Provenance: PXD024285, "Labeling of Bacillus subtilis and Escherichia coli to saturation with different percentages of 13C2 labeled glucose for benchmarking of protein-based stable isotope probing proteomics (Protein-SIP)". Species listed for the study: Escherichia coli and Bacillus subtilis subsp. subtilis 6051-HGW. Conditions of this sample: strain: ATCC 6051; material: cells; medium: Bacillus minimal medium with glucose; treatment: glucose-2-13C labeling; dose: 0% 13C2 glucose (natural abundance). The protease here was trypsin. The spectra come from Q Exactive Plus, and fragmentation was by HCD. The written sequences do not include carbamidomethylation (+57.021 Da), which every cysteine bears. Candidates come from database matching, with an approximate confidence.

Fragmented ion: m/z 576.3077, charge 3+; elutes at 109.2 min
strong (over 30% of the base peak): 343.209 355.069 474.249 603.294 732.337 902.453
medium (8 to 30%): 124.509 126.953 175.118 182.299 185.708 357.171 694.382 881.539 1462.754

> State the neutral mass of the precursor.
It comes to 1725.901 Da, via (m/z − 1.00728) × 3.

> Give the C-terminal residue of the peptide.
R, that is, arginine.

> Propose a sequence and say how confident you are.
QDLLLEIGLEEMPAR, confident

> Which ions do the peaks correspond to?
y3 343.21
y5 603.29
y6 732.34
y8 902.45
y4 474.25
b6-H2O 694.38
y1 175.12
b3 357.17

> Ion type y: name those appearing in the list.
y1, y3, y4, y5, y6 and y8.

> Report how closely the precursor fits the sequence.
Taking 576.3063 as the calculated m/z, the error equals +2.4 ppm.

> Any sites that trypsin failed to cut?
None present.